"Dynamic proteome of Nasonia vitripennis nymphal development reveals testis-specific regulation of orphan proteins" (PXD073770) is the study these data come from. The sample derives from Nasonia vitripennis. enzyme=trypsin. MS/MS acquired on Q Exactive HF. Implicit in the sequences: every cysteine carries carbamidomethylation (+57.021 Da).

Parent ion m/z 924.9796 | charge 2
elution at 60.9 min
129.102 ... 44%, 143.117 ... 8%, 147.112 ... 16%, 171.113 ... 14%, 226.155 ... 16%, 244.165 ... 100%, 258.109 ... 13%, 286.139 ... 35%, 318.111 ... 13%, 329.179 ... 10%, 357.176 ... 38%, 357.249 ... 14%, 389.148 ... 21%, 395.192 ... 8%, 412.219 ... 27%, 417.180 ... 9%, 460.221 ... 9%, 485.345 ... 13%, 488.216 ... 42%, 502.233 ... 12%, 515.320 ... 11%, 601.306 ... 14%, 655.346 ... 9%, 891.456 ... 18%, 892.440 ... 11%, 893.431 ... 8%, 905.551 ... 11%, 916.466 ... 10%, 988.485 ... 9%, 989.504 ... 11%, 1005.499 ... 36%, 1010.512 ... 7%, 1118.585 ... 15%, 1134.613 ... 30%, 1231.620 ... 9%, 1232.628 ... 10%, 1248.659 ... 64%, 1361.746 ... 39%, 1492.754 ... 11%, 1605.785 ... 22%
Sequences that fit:
* VADAMINGGDSFSVKIPK 99%
Formula: C81H133N21O26S | Error: -0.3 ppm | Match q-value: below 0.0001 | Protein match: Apolipophorins (100120378, A0A7M7G5E8) | Neutral mass: 1847.945 Da | Stretches of unproven order: V1-A2, G8-D10, S11-V14
Assignments:
129.102 ... 44% <y1-18>, 143.117 ... 8% <a2>, 147.112 ... 16% <y1>, 171.113 ... 14% <b2>, 226.155 ... 16% <y2-18>, 244.165 ... 100% <y2>, 258.109 ... 13% <int ADA>, 286.139 ... 35% <b3>, 318.111 ... 13% <int DAM>, 329.179 ... 10% <a4>, 357.176 ... 38% <b4>, 357.249 ... 14% <y3>, 389.148 ... 21% <int ADAM>, 395.192 ... 8% <n/a>, 412.219 ... 27% <n/a>, 417.180 ... 9% <n/a>, 460.221 ... 9% <a5>, 485.345 ... 13% <y4>, 488.216 ... 42% <b5>, 502.233 ... 12% <n/a>, 515.320 ... 11% <n/a>, 601.306 ... 14% <b6>, 655.346 ... 9% <n/a>, 891.456 ... 18% <n/a>, 892.440 ... 11% <n/a>, 893.431 ... 8% <n/a>, 905.551 ... 11% <y8>, 916.466 ... 10% <parent-17^2+>, 988.485 ... 9% <n/a>, 989.504 ... 11% <n/a>, 1005.499 ... 36% <n/a>, 1010.512 ... 7% <n/a>, 1118.585 ... 15% <n/a>, 1134.613 ... 30% <y11>, 1231.620 ... 9% <y12-17>, 1232.628 ... 10% <y12-17 iso1>, 1248.659 ... 64% <y12>, 1361.746 ... 39% <y13>, 1492.754 ... 11% <n/a>, 1605.785 ... 22% <b16>